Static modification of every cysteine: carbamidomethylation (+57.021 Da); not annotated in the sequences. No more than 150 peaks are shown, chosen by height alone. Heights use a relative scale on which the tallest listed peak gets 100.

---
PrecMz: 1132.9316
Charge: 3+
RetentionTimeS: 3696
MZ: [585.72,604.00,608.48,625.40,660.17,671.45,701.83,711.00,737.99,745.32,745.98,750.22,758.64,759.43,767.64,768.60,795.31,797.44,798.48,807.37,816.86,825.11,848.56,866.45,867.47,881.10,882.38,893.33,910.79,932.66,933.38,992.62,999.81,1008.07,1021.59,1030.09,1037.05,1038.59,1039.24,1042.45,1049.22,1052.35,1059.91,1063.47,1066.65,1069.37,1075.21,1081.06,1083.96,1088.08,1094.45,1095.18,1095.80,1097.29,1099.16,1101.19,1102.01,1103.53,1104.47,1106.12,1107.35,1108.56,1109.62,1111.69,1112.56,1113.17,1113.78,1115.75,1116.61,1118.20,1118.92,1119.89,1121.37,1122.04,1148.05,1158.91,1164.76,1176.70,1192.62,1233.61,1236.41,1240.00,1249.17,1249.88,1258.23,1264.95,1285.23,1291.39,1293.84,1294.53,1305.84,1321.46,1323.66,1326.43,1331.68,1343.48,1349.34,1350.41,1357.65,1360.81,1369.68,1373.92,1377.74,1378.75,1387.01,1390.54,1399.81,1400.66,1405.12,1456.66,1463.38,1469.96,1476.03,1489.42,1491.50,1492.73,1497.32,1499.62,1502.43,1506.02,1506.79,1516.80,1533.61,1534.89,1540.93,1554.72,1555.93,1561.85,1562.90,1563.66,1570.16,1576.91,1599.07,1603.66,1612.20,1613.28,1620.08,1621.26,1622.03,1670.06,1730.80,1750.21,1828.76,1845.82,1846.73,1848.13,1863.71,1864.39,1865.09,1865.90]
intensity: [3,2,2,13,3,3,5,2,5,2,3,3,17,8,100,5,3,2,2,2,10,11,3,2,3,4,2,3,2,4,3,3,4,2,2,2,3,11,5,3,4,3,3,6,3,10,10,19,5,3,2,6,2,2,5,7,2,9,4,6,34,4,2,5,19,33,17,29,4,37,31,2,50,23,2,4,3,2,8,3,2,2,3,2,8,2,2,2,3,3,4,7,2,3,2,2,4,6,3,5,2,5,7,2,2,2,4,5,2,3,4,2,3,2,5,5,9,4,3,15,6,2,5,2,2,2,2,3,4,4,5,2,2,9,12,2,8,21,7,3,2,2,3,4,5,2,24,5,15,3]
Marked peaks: 625.40 y5 | 767.64 y12 2+ | 825.11 y13 2+ +D | 1038.59 y17 2+ | 1103.53 y18 2+ +E | 1506.02 y25 2+ | 1621.26 y27 2+ +TE | 1081.06 y27 3+ | 1192.62 b10 | 1863.71 b16 | 1075.21 b27 3+ or y27-H2O 3+ | 1612.20 b27 2+ or y27-H2O 2+
Candidate peptides: {"RTEVLTSLYEEAVKEDNTIHWTRPQKPR": "99%"}
Modifications: none; Elemental formula: C149H238N44O47; Monoisotopic mass: 3395.7586 Da; Precursor error: +4.2 ppm; Share of listed intensity explained: 25%; Bond coverage: 7 of 27; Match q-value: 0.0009; Precursor neutral mass: 3395.773 Da

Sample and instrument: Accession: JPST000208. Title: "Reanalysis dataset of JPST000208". Taxonomy: Homo sapiens. The sample: material: cultured cells; health: colorectal cancer; mixed cell lines: SW480 (non-metastatic) and SW620 (metastatic). Cleavage enzyme: trypsin. The peptides were measured on LTQ Orbitrap Velos. Fragment m/z values are accurate only to about 0.5.